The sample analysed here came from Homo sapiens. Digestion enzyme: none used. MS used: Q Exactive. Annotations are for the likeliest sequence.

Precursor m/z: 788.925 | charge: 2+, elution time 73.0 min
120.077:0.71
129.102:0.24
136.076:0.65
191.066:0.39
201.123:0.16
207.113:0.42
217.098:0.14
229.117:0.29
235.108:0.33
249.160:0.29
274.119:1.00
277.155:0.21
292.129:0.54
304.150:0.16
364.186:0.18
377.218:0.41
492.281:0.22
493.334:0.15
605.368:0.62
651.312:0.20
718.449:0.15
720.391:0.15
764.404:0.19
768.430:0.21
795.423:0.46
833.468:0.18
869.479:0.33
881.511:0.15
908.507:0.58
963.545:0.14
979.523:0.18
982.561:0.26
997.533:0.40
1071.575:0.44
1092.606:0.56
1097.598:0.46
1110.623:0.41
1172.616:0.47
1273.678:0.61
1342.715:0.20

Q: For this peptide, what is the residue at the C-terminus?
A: G, glycine.

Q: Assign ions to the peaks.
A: 136.076 imm Y; 191.066 y(2); 201.123 int SL; 207.113 a(2); 217.098 b(2)-H2O; 229.117 int LD; 235.108 b(2); 249.160 int YL-CO; 274.119 b(3)-H2O; 277.155 int YL; 292.129 b(3); 304.150 y(3); 364.186 int SLY; 492.281 int YLKS; 651.312 b(6)-H2O; 764.404 b(7)-H2O; 795.423 y(7); 908.507 y(8); 979.523 b(9)-H2O; 997.533 b(9); 1071.575 y(9); 1092.606 b(10)-H2O; 1110.623 b(10); 1172.616 y(10); 1273.678 b(11); 1342.715 y(12)

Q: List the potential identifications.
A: FSGLTYLKSLYLDG
Confidence in the match: 99%

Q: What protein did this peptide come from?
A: Toll-like receptor 7 (TLR7, Q9NYK1), residues 123 to 136.

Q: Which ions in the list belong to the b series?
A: b2, b3, b9, b10 and b11.

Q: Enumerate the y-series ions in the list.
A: y2, y3, y7, y8, y9, y10 and y12.

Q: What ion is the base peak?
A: The annotation at m/z 274.119 is b(3)-H2O, which stands for the first 3 residues (FSG), charge 1+ after loss of water.